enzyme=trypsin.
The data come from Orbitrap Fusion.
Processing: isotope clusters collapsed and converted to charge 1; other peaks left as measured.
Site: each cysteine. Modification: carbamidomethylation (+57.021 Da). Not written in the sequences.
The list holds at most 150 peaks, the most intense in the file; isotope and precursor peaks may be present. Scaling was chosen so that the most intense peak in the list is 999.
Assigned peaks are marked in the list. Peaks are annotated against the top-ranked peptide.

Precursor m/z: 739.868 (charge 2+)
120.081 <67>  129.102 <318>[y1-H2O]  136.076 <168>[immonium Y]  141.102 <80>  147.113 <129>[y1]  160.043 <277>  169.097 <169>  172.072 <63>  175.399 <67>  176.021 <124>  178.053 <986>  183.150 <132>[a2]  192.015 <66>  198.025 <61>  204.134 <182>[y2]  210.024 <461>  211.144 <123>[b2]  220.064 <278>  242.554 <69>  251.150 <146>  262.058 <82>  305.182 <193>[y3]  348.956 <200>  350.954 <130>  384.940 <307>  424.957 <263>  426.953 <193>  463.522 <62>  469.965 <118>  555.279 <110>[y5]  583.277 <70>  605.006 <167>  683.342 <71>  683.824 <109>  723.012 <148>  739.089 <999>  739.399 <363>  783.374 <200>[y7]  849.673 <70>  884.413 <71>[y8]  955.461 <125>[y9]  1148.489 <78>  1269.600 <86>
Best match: LPAGGQATPMSYTGK (very high, 99%)
Modified residues: none; Elemental formula: C64H103N17O21S; Explained intensity: 21%; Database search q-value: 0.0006; Measured neutral mass: 1477.721 Da